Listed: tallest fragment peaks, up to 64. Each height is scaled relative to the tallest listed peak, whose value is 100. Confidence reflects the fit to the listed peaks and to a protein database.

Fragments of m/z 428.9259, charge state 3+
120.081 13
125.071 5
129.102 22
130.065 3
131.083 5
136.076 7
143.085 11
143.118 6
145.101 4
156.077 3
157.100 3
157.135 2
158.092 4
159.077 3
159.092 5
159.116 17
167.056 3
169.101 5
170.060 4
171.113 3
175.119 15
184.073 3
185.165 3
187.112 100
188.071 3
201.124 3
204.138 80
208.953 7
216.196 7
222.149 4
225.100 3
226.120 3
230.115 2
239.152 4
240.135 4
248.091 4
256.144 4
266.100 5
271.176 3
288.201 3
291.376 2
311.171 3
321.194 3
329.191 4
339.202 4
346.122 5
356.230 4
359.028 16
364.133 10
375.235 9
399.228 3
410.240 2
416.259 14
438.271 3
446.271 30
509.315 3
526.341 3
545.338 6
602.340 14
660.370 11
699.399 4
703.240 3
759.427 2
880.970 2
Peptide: QKVVAVDVASLR (0.99)
Formula: C56H101N17O17 | Precursor mass error: -0.2 ppm | Intensity explained: 22% | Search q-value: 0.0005 | Observed mass: 1283.756 Da | Order taken from the database: Q1-V3, V4-A5
Annotation:
m/z 120.08: b2-H2O 2+
m/z 158.09: y1-NH3
m/z 175.12: y1
m/z 239.15: b2-H2O
m/z 240.14: b2-NH3
m/z 271.18: y2-NH3
m/z 288.20: y2
m/z 339.20: b3-NH3
m/z 356.23: b3
m/z 375.24: y3
m/z 438.27: b4-NH3
m/z 446.27: y4
m/z 509.32: b5-NH3
m/z 526.34: b5
m/z 545.34: y5
m/z 660.37: y6
m/z 759.43: y7

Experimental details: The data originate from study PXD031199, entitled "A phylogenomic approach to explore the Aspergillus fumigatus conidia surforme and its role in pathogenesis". The protease used was trypsin. These spectra were measured on Q Exactive HF.